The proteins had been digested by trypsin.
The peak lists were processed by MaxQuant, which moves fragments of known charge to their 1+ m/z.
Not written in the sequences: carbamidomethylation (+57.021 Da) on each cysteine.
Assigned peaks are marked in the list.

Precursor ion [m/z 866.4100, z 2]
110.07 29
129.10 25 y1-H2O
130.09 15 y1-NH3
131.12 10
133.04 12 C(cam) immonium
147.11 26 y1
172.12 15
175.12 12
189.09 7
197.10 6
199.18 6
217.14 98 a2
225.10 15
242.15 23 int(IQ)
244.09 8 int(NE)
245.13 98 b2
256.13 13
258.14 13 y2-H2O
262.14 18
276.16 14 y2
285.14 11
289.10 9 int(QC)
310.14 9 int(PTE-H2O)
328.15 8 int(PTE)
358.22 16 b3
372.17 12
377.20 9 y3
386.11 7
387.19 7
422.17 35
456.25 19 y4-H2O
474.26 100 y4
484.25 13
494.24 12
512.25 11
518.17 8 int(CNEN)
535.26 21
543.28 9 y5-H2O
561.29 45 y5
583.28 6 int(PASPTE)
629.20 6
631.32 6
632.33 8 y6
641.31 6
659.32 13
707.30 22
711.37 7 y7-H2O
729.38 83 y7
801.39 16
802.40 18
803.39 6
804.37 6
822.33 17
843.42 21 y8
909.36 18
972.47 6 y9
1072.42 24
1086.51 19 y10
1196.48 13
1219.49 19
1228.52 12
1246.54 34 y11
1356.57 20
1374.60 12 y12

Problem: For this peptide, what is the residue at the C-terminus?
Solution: Lysine, i.e. K.

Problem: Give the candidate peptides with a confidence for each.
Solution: MLIQCNENPASPTEK [90%]

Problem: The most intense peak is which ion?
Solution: Assignment for m/z 474.26: y4, i.e. the last 4 residues (PTEK), charge 1+.

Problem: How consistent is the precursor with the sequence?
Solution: m/z calculated: 866.4057. Resulting error: +5.0 ppm.